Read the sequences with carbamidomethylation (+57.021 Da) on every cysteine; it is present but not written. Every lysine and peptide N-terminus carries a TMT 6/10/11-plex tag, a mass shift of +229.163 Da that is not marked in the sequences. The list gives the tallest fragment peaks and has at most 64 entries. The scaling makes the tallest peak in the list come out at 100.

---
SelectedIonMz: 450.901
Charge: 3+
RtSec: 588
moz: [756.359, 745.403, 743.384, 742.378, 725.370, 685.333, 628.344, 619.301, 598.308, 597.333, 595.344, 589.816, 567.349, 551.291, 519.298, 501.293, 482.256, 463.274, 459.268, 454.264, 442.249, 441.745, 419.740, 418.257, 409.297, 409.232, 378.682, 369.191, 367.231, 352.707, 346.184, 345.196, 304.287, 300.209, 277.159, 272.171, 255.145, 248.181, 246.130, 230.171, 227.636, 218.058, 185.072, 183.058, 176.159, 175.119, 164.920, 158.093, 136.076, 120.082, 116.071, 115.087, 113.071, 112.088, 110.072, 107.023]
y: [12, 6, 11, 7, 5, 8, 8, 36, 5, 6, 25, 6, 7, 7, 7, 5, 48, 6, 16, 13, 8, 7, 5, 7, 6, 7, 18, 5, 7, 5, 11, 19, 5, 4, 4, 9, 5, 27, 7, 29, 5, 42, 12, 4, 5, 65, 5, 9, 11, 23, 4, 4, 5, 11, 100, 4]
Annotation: 175.119 is y1, 346.184 is y3, 459.268 is y4, 619.301 is y5, 756.359 is y6, 378.682 is y6++, 345.196 is b1, 482.256 is b2, 595.344 is b3, 158.093 is y1-NH3, 454.264 is a2, 567.349 is a3, 110.072 is imm(H), 112.088 is imm(R-NH3), 230.171 is whole tag
Leading candidate: DHIHCLGNR 0.99
Modified residues: only the fixed ones | Calculated monoisotopic mass: 1349.6825 Da | Share of listed intensity explained: 56% | Cleavages seen: 7 of 8 | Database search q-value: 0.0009 | Protein: TM2 domain-containing protein 3 (Tm2d3, A6JBN3) | Protein positions: 176-184 | Precursor neutral mass: 1349.681 Da

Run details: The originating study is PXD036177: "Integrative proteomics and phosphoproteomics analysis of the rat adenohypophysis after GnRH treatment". The sample analysed here came from Rattus norvegicus. Digestion protease: trypsin. The instrument was Q Exactive HF, and the fragmentation method was HCD.